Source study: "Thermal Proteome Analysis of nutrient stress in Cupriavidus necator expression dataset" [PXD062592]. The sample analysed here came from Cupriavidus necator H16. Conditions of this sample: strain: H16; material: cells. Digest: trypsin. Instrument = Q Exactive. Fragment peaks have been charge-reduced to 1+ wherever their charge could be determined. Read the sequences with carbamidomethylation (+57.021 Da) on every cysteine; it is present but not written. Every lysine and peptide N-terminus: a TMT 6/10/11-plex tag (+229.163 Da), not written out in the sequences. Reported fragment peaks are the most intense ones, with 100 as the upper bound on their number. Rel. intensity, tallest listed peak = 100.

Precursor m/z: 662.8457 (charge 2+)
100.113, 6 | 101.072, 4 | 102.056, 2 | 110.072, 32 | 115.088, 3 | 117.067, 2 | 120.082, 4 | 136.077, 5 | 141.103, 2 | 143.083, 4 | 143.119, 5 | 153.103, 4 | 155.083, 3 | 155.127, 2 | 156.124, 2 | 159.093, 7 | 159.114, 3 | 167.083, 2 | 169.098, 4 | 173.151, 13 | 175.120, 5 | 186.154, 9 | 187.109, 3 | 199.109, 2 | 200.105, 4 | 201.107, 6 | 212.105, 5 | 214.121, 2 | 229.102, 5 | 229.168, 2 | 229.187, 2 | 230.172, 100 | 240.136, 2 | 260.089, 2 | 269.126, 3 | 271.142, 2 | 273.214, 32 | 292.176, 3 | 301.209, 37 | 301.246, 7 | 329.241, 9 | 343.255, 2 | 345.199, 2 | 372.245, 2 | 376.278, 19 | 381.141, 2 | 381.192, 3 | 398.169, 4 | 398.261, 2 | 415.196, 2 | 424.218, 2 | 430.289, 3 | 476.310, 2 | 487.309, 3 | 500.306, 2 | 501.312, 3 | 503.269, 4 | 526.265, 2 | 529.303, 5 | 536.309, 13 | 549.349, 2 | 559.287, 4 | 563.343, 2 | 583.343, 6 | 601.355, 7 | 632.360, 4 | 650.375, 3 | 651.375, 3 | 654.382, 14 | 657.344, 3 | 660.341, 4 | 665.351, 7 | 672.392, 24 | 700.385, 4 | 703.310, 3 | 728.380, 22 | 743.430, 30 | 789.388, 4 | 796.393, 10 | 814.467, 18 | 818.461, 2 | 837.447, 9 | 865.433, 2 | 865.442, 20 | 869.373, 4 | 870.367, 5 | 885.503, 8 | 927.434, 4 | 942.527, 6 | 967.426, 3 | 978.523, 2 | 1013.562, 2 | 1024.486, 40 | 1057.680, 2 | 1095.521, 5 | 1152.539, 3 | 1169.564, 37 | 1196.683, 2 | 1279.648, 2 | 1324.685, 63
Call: APMMECK 0.99
PTMs: only the fixed ones | Calculated monoisotopic mass: 1323.6755 Da | Error: +1.0 ppm | Protein match: Elongation factor Ts (tsf, Q0KA17) | Location: 18-24 | Protein's organism: Cupriavidus necator
Peak annotations:
230.17,whole tag
1324.69,parent
1024.49,y6
301.21,b1
273.21,a1
376.28,y1
536.31,y2
796.39,y4
665.35,y3
529.30,b3
660.34,b4
789.39,b5
927.43,y5
501.31,a3
102.06,imm E
398.26,b2